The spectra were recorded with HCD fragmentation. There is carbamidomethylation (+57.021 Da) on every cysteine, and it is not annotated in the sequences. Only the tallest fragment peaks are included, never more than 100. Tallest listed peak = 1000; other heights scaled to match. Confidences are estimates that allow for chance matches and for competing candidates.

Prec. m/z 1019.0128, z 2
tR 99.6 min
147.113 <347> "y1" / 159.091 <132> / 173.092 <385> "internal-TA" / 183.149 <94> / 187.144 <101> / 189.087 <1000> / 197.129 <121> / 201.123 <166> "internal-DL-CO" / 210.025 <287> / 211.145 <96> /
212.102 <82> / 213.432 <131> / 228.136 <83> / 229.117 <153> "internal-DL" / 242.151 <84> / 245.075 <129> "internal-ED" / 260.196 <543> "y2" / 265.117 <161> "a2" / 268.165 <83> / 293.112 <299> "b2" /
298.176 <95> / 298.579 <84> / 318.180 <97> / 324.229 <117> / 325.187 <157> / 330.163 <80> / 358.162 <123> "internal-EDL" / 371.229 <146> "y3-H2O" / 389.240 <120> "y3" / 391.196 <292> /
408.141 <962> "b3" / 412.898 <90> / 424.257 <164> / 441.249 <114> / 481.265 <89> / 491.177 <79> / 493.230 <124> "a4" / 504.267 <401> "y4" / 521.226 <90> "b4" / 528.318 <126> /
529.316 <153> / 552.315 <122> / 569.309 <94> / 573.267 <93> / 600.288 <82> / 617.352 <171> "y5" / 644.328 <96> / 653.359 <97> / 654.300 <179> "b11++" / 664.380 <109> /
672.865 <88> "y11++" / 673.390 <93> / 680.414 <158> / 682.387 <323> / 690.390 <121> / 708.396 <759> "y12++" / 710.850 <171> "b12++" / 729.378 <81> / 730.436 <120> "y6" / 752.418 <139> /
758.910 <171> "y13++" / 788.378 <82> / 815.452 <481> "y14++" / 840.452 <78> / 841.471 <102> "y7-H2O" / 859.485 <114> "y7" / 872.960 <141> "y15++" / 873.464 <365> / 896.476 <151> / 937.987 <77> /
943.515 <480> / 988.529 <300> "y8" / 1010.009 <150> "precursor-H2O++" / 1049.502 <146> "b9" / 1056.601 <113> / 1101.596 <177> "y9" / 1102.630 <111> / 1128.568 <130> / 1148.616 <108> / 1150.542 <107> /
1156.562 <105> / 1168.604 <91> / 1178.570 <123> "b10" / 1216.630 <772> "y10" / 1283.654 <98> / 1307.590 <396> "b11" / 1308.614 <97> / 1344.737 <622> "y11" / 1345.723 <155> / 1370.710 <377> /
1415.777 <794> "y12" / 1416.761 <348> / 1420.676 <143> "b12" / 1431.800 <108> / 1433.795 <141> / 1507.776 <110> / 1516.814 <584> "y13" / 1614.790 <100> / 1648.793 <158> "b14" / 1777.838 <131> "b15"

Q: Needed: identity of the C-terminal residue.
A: K, that is, lysine.

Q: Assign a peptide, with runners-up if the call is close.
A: YEDLTAKDIEEIIDELK [99%]

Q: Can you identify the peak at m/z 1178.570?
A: That's b10 at m/z 1178.570, in other words the first 10 residues (YEDLTAKDIE), charge 1+.